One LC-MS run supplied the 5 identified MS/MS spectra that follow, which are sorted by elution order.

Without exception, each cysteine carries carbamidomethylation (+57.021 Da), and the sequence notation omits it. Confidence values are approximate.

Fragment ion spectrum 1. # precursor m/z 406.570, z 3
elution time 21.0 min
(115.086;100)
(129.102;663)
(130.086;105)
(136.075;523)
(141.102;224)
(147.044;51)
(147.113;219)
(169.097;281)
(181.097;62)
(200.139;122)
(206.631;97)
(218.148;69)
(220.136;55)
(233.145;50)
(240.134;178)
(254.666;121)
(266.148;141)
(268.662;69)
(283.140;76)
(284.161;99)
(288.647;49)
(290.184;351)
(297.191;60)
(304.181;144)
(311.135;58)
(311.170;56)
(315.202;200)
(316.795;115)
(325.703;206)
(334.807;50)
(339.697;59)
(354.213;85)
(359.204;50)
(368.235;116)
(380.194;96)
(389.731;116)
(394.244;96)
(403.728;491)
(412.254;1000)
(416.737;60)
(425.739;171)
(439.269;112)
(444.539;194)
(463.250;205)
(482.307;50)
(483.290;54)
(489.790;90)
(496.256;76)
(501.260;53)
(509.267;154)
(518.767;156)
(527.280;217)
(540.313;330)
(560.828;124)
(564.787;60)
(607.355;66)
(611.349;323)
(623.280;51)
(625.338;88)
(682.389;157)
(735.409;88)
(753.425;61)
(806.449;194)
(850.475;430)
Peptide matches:
* PAAKPAAAGAPPAK - 99%
What each peak is: 412.254 y4 | 129.102 y1-18 | 403.728 b10^2+ | 850.475 y10 | 540.313 y6 | 611.349 y7 | 169.097 b2 | 141.102 a2 | 147.113 y1 | 315.202 y3 | 806.449 b10 | 240.134 b3 | 425.739 y10^2+ | 682.389 y8 | 304.181 b7^2+ | 266.148 APP internal | 560.828 y13^2+ | 200.139 y2-18 | 130.086 y1-17 | 206.631 y4^2+ | 394.244 y4-18 | 489.790 y11^2+ | 735.409 b9 | 268.662 b6^2+ | 218.148 y2 | 607.355 b7 | 753.425 y9 | 297.191 y3-18 | 339.697 b8^2+ | 311.170 PAAA internal | 483.290 y5 | 359.204 b9-18^2+ | 233.145 b5^2+

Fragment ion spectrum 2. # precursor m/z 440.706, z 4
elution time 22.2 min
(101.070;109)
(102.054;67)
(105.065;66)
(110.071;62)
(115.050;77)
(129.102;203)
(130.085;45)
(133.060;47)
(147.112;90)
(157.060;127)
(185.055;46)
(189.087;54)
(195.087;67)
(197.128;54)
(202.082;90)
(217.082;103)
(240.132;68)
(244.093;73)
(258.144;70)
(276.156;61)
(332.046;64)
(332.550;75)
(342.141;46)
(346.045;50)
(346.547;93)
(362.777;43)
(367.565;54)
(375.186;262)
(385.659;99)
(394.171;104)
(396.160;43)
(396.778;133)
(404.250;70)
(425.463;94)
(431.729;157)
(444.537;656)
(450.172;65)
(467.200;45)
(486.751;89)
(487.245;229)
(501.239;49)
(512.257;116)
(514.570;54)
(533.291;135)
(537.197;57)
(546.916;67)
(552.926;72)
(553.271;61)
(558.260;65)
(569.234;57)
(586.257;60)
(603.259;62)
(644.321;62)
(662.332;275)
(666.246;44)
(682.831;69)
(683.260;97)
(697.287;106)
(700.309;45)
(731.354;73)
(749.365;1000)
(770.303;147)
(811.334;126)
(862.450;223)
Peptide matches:
* SNGHASTDQLSEEKEK - 99%
What each peak is: 749.365 y6 | 662.332 y5 | 375.186 y6^2+ | 487.245 y8-17^2+ | 862.450 y7 | 129.102 y1-18 | 431.729 y7^2+ | 770.303 b8 | 533.291 y4 | 101.070 imm Q | 217.082 TD internal | 385.659 b8^2+ | 147.112 y1 | 202.082 b2 | 486.751 y8-18^2+ | 244.093 DQ internal | 731.354 y6-18 | 404.250 y3 | 258.144 y2-18 | 682.831 y12^2+ | 102.054 imm E | 195.087 GH internal | 558.260 y15^3+ | 450.172 b5-17 | 110.071 imm H | 644.321 y5-18 | 276.156 y2 | 553.271 y9^2+ | 537.197 b6-17 | 189.087 ST internal | 501.239 y13^3+ | 185.055 b2-17 | 467.200 b5 | 130.085 y1-17 | 396.160 b4

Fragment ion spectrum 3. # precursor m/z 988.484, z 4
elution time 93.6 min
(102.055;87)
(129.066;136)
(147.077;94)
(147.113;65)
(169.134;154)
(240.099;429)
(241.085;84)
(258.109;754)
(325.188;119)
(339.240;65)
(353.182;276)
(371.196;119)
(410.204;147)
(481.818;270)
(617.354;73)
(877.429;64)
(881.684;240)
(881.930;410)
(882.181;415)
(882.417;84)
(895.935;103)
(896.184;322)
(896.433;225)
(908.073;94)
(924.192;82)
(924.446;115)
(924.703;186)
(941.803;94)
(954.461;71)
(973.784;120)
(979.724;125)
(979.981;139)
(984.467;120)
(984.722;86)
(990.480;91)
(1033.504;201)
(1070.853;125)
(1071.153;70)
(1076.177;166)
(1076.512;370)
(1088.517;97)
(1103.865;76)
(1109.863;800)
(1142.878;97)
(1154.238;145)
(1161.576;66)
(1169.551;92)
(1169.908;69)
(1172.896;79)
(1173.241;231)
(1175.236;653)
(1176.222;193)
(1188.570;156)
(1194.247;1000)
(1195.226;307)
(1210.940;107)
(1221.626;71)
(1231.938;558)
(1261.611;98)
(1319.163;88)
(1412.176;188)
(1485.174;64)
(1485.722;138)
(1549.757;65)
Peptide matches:
* EQLGPVTQEFWDNLEKETEGLRQEM(+15.99)SKDLEEVK - 90%
What each peak is: 1194.247 y30^3+ | 1109.863 y27^3+ | 258.109 b2 | 1175.236 y29^3+ | 1231.938 y31^3+ | 240.099 b2-18 | 1076.512 y26^3+ isotope | 896.184 y30^4+ isotope | 353.182 b3-18 | 896.433 y30^4+ 2nd isotope | 1033.504 y25^3+ | 1076.177 y26^3+ | 410.204 b4-18 | 371.196 b3 | 895.935 y30^4+ | 1142.878 y28^3+ | 990.480 y24^3+ | 102.055 a1 | 241.085 b2-17 | 617.354 y5 | 954.461 y16^2+ | 147.113 y1 | 1549.757 y25^2+

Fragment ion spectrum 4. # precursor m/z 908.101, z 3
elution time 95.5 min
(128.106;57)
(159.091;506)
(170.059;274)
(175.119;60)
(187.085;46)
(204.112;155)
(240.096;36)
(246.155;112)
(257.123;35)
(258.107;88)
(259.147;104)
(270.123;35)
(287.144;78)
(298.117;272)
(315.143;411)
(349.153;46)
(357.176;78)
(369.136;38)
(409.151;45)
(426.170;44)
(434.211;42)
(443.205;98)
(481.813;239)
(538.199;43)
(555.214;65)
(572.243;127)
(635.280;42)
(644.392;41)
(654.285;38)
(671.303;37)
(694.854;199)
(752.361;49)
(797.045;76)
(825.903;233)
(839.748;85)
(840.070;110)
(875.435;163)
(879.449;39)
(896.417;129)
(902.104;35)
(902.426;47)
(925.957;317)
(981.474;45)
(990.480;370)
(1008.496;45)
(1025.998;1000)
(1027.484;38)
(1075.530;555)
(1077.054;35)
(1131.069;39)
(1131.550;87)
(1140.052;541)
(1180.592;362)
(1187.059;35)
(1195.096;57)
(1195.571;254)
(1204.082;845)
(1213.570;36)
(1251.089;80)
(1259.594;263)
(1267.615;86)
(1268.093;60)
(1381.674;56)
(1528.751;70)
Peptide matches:
* WQQEVAETVFDTINAETDRLEAR selected as M+1 - 90%
What each peak is: 1025.998 y18^2+ | 1204.082 y21^2+ | 1075.530 y19^2+ | 1140.052 y20^2+ | 159.091 imm W | 315.143 b2 | 990.480 y17^2+ | 925.957 y16^2+ | 298.117 b2-17 | 1259.594 y22-17^2+ | 1195.571 y21-17^2+ | 825.903 y14^2+ | 694.854 y12^2+ | 875.435 y15^2+ | 572.243 b4 | 246.155 y2 | 443.205 b3 | 258.107 QE internal | 1131.550 y20-17^2+ | 357.176 QEV internal | 287.144 a2 | 555.214 b4-17 | 175.119 y1 | 752.361 y13^2+ | 981.474 y17-18^2+ | 426.170 b3-17 | 654.285 b5-17 | 671.303 b5 | 240.096 QE-18 internal | 902.104 precursor-17^3+ | 257.123 QQ internal

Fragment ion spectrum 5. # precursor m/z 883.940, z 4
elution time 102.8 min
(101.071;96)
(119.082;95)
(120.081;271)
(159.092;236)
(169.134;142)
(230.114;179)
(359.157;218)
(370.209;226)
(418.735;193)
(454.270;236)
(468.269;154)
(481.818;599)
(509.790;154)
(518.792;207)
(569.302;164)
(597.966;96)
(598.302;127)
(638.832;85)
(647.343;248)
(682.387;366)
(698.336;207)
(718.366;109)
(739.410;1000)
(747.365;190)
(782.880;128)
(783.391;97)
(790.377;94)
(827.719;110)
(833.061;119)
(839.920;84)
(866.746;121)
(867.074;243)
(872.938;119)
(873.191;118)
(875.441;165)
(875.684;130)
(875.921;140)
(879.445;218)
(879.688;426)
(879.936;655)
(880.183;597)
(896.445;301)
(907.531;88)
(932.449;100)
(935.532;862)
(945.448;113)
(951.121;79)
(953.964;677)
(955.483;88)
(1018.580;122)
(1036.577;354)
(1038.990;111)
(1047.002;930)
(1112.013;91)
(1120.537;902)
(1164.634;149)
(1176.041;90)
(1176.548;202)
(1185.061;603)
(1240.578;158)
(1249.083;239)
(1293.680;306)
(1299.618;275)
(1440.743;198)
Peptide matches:
* (+42.01)-LREQLGPVTQEFWDNLEKETEGLRQEMSK - 90%
What each peak is: 739.410 b6 | 1047.002 y17^2+ | 1120.537 y18^2+ | 935.532 b8 | 953.964 y16^2+ | 879.936 precursor-17^4+ isotope | 1185.061 y19^2+ | 880.183 precursor-17^4+ 2nd isotope | 879.688 precursor-17^4+ | 682.387 b5 | 1036.577 b9 | 1293.680 b11 | 896.445 y15^2+ | 1299.618 y21^2+ | 120.081 imm F | 647.343 b11^2+ | 867.074 y21^3+ isotope | 1249.083 y20^2+ | 159.092 imm W | 370.209 b6^2+ | 879.445 precursor-18^4+ | 359.157 TQE internal | 518.792 b9^2+ | 698.336 y17^3+ | 1176.548 y19-17^2+ | 1440.743 b12 | 418.735 b7^2+ | 747.365 y18^3+ | 230.114 TQ internal | 569.302 b4 | 1240.578 y20-17^2+ | 468.269 b8^2+ | 509.790 b9-18^2+ | 1164.634 b10 | 782.880 y13^2+ | 598.302 y15^3+ isotope | 1018.580 b9-18 | 866.746 y21^3+ | 833.061 y20^3+ | 945.448 y16-17^2+ | 718.366 y12^2+ | 597.966 y15^3+ | 101.071 imm Q | 790.377 y19^3+ | 1112.013 y18-17^2+ | 1176.041 y19-18^2+ | 907.531 a8 | 638.832 b11-17^2+ | 951.121 y24^3+

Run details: Biological source: Homo sapiens. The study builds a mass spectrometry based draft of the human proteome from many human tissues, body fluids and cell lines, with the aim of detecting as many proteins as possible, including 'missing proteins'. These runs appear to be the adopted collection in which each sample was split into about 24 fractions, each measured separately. Protease: trypsin. Which fragmentation method? HCD.